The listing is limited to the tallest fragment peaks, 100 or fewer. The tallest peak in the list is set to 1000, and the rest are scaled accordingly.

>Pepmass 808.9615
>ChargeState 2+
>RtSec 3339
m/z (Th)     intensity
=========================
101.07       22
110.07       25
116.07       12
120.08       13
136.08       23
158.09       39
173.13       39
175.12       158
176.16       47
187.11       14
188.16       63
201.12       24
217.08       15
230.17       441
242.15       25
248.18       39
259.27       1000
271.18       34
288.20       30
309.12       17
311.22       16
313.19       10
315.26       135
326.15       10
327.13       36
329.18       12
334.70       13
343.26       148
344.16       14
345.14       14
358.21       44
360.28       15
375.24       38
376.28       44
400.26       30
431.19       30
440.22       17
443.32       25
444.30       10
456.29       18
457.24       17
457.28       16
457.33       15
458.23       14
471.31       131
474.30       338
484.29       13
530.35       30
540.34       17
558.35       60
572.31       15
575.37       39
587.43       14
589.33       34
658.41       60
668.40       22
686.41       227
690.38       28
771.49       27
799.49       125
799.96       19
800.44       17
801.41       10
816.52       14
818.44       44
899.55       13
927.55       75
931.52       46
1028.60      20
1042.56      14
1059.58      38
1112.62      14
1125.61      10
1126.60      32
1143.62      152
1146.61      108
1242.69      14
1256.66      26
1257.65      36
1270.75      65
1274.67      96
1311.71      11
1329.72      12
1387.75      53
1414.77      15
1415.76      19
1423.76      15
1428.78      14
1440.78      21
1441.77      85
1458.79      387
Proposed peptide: (+229.16)-LQSQLQTDVSLR (firm)
Monoisotopic mass: 1615.9096 Da | Bond coverage: 11 of 11 | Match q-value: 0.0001 | Source protein: Large ribosomal subunit assembly factor BipA (bipA, O07631) | Organism: Bacillus subtilis | Measured neutral mass: 1615.908 Da | Residues the ladder does not order: none
Ions assigned: 101.07 = immonium Q | 158.09 = y1-NH3 | 173.13 = int(SL-CO) | 175.12 = y1 | 187.11 = int(VS) | 201.12 = int(SL) | 217.08 = int(TD) | 230.17 = cleaved tag | 242.15 = int(QL) | 271.18 = y2-NH3 | 288.20 = y2 | 315.26 = a1 | 326.15 = int(QSQ-H2O) | 327.13 = int(QTD-H2O) | 329.18 = int(SQL) | 343.26 = b1 | 344.16 = int(QSQ) | 345.14 = int(QTD) | 358.21 = y3-NH3 | 375.24 = y3 | 443.32 = a2 | 456.29 = y4-H2O | 457.24 = int(QSQL) | 457.28 = y4-NH3 | 458.23 = int(LQTD) | 471.31 = b2 | 474.30 = y4 | 530.35 = a3 | 540.34 = b3-H2O | 558.35 = b3 | 572.31 = y5-NH3 | 589.33 = y5 | 658.41 = a4 | 668.40 = b4-H2O | 686.41 = b4 | 690.38 = y6 | 771.49 = a5 | 799.49 = b5 | 799.96 = precursor-H2O²⁺ | 800.44 = precursor-NH3²⁺ | 801.41 = y7-NH3 | 818.44 = y7 | 899.55 = a6 | 927.55 = b6 | 931.52 = y8 | 1028.60 = b7 | 1042.56 = y9-NH3 | 1059.58 = y9 | 1125.61 = b8-H2O | 1126.60 = b8-NH3 | 1143.62 = b8 | 1146.61 = y10 | 1242.69 = b9 | 1256.66 = y11-H2O | 1257.65 = y11-NH3 | 1274.67 = y11 | 1311.71 = b10-H2O | 1329.72 = b10

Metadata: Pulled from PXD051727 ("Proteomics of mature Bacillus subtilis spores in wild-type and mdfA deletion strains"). Sample source (organism): Bacillus subtilis PY79. Experimental condition: strain: PY79; material: mature spores; extract: high pH reversed-phase peptide fraction; fraction: 4. The protease used was trypsin. MS used: Orbitrap Fusion.